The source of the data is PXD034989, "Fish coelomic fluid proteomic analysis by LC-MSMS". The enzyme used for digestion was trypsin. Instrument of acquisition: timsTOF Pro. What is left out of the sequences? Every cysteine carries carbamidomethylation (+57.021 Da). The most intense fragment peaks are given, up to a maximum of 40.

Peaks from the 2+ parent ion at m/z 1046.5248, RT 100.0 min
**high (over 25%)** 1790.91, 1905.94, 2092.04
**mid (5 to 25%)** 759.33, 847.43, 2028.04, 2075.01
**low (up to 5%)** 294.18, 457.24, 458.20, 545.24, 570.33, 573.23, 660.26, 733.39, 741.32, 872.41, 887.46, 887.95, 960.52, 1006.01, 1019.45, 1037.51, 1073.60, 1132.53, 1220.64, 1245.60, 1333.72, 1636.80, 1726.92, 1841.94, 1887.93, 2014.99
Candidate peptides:
  SVDPNM[Oxidation]VLM[Oxidation]LLNYLYFK: 0.99
Mods: oxidation on M6 and oxidation on M9; Molecular formula: C97H150N20O27S2; Calculated mass: 2091.0421 Da; Explained intensity: 90%; Bond coverage: 12 of 16; Protein: Serpin peptidase inhibitor, clade D (heparin cofactor), member 1 (serpind1, A0A8C9XFF1); Observed mass: 2091.035 Da; Stretches of unproven order: S1-V2, P4-M6, F16-K17
Labelled peaks: y2 (294.18); y3 (457.24); int. PNM[Oxidation]V (458.20); y4 (570.33); b6 (660.26); y5 (733.39); b7-H2O (741.32); b7 (759.33); y6 (847.43); b8 (872.41); y7 (960.52); b9 (1019.45); precursor-H2O++ (1037.51); y8 (1073.60); b10 (1132.53); y9 (1220.64); b11 (1245.60); y10 (1333.72); y14-CH4SO (1726.92); y14 (1790.91); y15-CH4SO (1841.94); y15-H2O (1887.93); y15 (1905.94); precursor (2092.04)